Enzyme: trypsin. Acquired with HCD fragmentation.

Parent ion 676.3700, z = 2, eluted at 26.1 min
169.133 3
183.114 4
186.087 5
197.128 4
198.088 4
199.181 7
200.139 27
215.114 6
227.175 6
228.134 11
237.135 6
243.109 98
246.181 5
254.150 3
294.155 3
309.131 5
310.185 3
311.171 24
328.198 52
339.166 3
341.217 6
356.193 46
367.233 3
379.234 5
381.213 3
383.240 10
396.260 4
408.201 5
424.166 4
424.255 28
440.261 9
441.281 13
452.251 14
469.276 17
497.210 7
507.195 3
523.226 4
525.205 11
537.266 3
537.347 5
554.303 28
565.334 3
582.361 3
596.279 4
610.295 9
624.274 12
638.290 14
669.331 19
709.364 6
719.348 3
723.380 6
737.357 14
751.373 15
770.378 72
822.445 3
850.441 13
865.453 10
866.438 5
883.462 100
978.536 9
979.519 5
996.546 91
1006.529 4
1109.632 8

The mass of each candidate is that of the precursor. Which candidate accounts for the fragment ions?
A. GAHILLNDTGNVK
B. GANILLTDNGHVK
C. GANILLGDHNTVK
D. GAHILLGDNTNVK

Answer: B
Matched b and y ions: 1 for A, 13 for B, 9 for C and 1 for D.

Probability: 99%
Assignments: {"246.18": "y2+", "383.24": "y3+", "440.26": "y4+", "554.30": "y5+", "669.33": "y6+", "770.38": "y7+", "883.46": "y8+", "996.55": "y9+", "1109.63": "y10+", "243.11": "b3+", "356.19": "b4+", "469.28": "b5+", "582.36": "b6+", "865.45": "y8-H2O+", "866.44": "y8-NH3+", "978.54": "y9-H2O+", "979.52": "y9-NH3+", "339.17": "b4-NH3+", "452.25": "b5-NH3+", "565.33": "b6-NH3+", "215.11": "a3+", "328.20": "a4+", "441.28": "a5+", "186.09": "int(AN)", "199.18": "int(IL-CO)", "200.14": "int(NI-CO)", "227.18": "int(IL)", "228.13": "int(NI)", "237.14": "int(HV)", "294.16": "int(GHV)", "309.13": "int(NGH)", "341.22": "int(NIL)", "408.20": "int(NGHV)"}